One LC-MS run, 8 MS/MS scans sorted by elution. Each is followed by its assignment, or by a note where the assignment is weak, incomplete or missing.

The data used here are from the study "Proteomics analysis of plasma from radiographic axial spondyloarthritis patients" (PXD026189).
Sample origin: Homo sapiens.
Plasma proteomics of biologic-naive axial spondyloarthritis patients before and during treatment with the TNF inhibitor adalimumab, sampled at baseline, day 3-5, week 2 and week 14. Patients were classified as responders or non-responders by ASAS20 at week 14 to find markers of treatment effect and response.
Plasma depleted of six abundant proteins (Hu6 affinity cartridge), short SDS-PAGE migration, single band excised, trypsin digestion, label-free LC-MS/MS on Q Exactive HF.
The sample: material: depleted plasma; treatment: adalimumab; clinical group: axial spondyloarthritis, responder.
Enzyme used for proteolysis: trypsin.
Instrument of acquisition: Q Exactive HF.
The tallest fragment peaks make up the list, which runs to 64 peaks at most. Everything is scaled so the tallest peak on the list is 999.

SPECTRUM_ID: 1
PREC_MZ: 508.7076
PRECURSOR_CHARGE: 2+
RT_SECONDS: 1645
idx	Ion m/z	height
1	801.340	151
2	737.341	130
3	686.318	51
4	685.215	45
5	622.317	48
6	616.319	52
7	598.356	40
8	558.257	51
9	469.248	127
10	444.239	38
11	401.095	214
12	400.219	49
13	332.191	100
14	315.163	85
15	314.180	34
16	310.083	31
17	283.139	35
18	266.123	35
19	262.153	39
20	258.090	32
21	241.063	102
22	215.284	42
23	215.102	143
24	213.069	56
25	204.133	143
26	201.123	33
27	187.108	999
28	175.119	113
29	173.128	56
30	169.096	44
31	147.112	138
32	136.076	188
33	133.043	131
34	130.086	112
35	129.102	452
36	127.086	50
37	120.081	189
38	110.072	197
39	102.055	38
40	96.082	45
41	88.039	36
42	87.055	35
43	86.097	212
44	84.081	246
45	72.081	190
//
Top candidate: C(+39.99)PC(+57.02)FHQGK
Assignment confidence: 75%
Assigned peaks:
mz,ion
84.081,Imm-K-NH3
110.072,Imm-H
120.081,Imm-F
129.102,y1-H2O
130.086,y1-NH3
133.043,Imm-C(cam)
147.112,y1
187.108,y2-NH3
204.133,y2
213.069,a2
241.063,b2
258.090,internal-PC(+57.02)
266.123,internal-HQ
314.180,y3-H2O
315.163,y3-NH3
332.191,y3
401.095,b3
469.248,y4
616.319,y5
685.215,b5

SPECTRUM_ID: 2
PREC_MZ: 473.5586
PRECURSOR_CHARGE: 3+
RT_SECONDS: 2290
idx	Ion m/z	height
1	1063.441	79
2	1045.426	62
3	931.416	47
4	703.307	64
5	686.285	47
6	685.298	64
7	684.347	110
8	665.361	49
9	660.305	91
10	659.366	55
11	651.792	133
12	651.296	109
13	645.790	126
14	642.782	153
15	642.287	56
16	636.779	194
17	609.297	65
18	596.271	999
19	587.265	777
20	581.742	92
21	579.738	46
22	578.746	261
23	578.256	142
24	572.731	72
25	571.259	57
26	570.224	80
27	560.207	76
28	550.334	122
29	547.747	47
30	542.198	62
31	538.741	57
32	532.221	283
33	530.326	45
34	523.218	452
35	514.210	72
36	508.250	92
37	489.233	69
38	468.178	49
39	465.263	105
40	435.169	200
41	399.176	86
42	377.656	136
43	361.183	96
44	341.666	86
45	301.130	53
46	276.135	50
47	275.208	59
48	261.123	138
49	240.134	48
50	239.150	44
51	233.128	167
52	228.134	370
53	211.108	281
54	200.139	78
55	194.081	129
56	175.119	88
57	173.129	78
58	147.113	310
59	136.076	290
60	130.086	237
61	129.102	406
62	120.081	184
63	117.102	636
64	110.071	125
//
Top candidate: VQPYLDDFQKK plus a calcium ion in place of two protons (+37.947 Da), site not determined
Assignment confidence: 90%
Protein: Apolipoprotein A-I (APOA1, P02647) | Location: 121-131
Assigned peaks:
mz,ion
120.081,Imm-F
129.102,y1-H2O
130.086,y1-NH3
136.076,Imm-Y
147.113,y1
200.139,a2
211.108,b2-NH3
228.134,b2
233.128,internal-PY-CO
261.123,internal-PY
275.208,y2
276.135,internal-FQ
538.741,y8-H2O++
547.747,y8++
550.334,y4
587.265,y9-H2O++
596.271,y9++
636.779,b10++
651.296,y10-H2O++
651.792,y10-NH3++
660.305,y10++
665.361,y5
931.416,y7

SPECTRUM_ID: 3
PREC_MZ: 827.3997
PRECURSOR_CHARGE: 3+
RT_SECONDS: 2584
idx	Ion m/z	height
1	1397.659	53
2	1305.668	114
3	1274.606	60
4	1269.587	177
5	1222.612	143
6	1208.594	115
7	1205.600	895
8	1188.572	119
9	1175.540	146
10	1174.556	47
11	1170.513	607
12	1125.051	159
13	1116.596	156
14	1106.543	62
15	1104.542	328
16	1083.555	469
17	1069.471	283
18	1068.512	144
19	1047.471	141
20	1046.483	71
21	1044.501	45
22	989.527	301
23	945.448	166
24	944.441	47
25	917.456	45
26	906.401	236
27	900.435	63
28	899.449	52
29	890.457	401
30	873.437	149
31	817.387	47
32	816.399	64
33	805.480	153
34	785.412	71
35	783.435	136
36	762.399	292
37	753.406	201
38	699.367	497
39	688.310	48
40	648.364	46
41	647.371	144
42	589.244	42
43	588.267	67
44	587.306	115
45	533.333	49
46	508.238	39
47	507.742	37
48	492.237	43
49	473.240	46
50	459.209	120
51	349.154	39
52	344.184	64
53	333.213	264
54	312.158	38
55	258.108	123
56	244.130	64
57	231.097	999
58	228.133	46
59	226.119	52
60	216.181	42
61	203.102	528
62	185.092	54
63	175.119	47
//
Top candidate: TEIDKPSQ(+0.98)M(+15.99)QVTDVQDNSISVK isolated at M+1
Assignment confidence: 50%
Close rivals: TEIDKPSQM(+15.99)Q(+0.98)VTDVQDNSISVK isolated at M+1, probability 40%
Protein: Fibronectin (FN1, P02751) | Location: 1631-1652
Assigned peaks (top candidate):
mz,ion
185.092,internal-PS
203.102,a2
228.133,internal-QV
231.097,b2
244.130,internal-DK
333.213,y3
344.184,b3
459.209,b4
533.333,y5
587.306,b5
588.267,b10++
647.371,y6
762.399,y7
873.437,y8-NH3
890.457,y8
900.435,b8
989.527,y9
1047.471,b9
1068.512,y19++
1104.542,y10
1125.051,y20++
1175.540,b10
1188.572,y11-NH3
1205.600,y11
1274.606,b11

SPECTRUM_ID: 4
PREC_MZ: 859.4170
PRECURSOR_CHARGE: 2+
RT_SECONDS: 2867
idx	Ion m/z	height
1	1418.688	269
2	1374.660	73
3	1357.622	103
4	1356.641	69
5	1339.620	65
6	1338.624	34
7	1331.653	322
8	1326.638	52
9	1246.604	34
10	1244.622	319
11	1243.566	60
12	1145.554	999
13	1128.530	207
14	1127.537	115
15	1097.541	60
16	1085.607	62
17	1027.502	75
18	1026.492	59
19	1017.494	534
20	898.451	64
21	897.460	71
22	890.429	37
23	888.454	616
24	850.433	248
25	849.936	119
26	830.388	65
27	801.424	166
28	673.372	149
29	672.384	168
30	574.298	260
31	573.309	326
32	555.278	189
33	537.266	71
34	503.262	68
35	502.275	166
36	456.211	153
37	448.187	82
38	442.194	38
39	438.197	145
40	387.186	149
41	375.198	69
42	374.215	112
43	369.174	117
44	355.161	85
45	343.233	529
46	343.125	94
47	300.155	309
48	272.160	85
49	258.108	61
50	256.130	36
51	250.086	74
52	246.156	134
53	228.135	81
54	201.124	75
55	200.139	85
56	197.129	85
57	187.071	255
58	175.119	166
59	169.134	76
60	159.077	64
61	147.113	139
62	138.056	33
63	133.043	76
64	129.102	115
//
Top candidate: DALSSVQESQ(+0.98)VAQQAR
Assignment confidence: 75%
Close rivals: DALSSVQESQVAQQ(+0.98)AR, probability 15%; DALSSVQESQVAQ(+0.98)QAR, probability 10%
Protein: Apolipoprotein C-III (APOC3, P02656) | Location: 45-60
Assigned peaks (top candidate):
mz,ion
159.077,a2
175.119,y1
187.071,b2
200.139,internal-VQ-CO
201.124,internal-LS
228.135,internal-VQ
246.156,y2
258.108,internal-QE
272.160,a3
300.155,b3
369.174,b4-H2O
374.215,y3
387.186,b4
456.211,b5-H2O
502.275,y4
555.278,b6-H2O
573.309,y5
672.384,y6
801.424,y7
830.388,b8
888.454,y8
1017.494,y9
1128.530,y10-NH3
1244.622,y11
1331.653,y12
1418.688,y13

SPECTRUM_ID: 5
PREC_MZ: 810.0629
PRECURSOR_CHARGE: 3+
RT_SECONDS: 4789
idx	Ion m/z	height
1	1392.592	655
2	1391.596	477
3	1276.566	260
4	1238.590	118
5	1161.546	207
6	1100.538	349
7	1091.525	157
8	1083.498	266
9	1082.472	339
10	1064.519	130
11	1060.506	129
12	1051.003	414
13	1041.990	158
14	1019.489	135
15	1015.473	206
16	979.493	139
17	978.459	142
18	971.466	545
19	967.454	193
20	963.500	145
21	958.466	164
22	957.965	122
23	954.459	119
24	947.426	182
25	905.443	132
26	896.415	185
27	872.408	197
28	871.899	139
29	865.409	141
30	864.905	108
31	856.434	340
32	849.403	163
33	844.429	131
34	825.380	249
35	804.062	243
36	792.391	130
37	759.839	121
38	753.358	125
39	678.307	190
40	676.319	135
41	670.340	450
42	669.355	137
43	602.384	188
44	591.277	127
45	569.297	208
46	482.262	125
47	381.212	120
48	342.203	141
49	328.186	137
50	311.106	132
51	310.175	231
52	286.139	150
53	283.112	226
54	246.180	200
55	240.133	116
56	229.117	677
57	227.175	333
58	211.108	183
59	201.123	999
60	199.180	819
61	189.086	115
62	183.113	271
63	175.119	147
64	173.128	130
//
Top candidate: EVVADSVWVDVKDSC(+57.02)VGSLVVK, carrying a calcium ion in place of two protons (+37.947 Da) at an undetermined site
Assignment confidence: 40%
Assigned peaks:
mz,ion
173.128,y3++
201.123,a2
211.108,b2-H2O
229.117,b2
246.180,y2
286.139,internal-VAD
310.175,b3-H2O
328.186,b3
381.212,b4-H2O
602.384,y6
804.062,precursor-H2O+++
864.905,y15++
865.409,y15++ isotope
905.443,y16-H2O++
957.965,y17++
958.466,y17++ isotope
1015.473,y18++
1041.990,y19-H2O++
1051.003,y19++
1083.498,b20-NH3++
1091.525,y20-H2O++
1100.538,y20++

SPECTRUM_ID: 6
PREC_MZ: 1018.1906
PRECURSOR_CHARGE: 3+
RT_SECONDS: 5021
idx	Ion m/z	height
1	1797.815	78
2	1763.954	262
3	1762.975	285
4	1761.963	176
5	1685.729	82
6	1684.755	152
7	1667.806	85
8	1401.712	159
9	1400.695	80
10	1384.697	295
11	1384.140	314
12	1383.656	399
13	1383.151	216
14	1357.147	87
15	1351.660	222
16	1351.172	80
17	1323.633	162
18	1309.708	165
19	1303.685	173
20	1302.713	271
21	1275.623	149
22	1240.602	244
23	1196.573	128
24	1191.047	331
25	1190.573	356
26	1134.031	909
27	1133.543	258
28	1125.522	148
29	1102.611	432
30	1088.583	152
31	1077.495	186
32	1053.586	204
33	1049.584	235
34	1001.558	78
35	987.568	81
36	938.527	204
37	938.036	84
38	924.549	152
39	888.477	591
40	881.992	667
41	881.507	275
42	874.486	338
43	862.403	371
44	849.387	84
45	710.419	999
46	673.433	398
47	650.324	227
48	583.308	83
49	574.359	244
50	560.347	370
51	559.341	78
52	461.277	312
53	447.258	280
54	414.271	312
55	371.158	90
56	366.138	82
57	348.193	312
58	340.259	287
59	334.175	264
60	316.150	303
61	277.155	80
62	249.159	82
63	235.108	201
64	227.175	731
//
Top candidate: LLIYAVLPTGDVIGDSAKYDVENC(+57.02)LAN(+0.98)K
Assignment confidence: 50%
Close rivals: LLIYAVLPTGDVIGDSAKYDVEN(+0.98)C(+57.02)LANK, probability 10%
Assigned peaks (top candidate):
mz,ion
227.175,b2
316.150,y3-NH3
334.175,internal-YAV
340.259,b3
348.193,internal-IYA
371.158,internal-PTGD
447.258,internal-IYAV
461.277,internal-LIYA
574.359,b5
583.308,internal-PTGDVI
673.433,b6
849.387,y7
1102.611,b21++
1125.522,y21-NH3++
1134.031,y21++
1190.573,y22++
1275.623,y24++
1357.147,y25++
1684.755,y15
1797.815,y16

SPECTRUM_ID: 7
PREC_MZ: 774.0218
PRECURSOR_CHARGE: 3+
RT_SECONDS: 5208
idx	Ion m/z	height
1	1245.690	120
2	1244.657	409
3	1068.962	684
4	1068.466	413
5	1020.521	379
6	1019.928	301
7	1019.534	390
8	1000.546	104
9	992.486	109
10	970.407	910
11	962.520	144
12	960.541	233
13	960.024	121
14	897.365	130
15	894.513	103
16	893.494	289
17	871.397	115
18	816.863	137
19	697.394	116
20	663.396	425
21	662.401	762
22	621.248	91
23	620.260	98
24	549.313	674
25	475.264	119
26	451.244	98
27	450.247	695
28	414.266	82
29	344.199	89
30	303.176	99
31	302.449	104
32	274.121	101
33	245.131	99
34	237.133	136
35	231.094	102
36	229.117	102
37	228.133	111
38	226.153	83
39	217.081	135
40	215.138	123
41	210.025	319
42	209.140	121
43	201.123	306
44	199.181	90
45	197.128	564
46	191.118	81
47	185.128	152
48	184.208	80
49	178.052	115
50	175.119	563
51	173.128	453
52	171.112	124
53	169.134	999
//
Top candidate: ALPVFC(+57.02)DMDTEGGGWLVFQR with a sodium ion in place of a proton (+21.982 Da); the site is not settled
Assignment confidence: 90%
Protein: Ficolin-3 (FCN3, O75636) | Location: 116-135
Assigned peaks:
mz,ion
175.119,y1
185.128,b2
303.176,y2
344.199,internal-PVF
450.247,y3
549.313,y4
662.401,y5
816.863,y14++
962.520,y8
970.407,y16++
1019.534,y9
1019.928,y17++
1068.466,y18++
1068.962,y18++ isotope

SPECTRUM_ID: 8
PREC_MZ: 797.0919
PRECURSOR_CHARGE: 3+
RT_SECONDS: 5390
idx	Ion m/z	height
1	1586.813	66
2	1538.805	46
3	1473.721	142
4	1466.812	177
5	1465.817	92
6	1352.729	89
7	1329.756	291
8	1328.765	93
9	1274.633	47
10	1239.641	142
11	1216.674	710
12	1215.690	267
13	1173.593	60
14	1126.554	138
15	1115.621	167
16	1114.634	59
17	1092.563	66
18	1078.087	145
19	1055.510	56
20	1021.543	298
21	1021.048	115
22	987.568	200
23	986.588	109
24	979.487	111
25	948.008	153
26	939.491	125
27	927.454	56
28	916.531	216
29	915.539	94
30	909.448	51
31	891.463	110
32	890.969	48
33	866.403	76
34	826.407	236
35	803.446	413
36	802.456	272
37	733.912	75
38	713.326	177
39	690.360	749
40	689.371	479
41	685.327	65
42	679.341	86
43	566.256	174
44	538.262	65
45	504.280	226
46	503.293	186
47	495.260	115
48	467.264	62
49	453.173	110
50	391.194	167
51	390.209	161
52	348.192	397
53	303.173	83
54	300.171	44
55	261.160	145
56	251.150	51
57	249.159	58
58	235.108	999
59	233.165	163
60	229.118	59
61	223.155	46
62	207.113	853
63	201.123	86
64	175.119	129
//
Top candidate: AYIFIDEAHITQALIWLSQ(+0.98)R
Assignment confidence: 75%
Assigned peaks:
mz,ion
175.119,y1
201.123,internal-LS
207.113,a2
223.155,internal-HI-CO
229.118,internal-ID
233.165,internal-IF-CO
235.108,b2
251.150,internal-HI
261.160,internal-IF
300.171,internal-IW
348.192,b3
391.194,y3
453.173,internal-DEAH
467.264,a4
495.260,b4
504.280,y4
690.360,y5
733.912,y12++
803.446,y6
891.463,y15++
916.531,y7
939.491,y16-NH3++
948.008,y16++
987.568,y8
1021.543,y17++
1078.087,y18++
1115.621,y9
1173.593,b10
1216.674,y10
1274.633,b11
1329.756,y11
1466.812,y12
1473.721,b13
1586.813,b14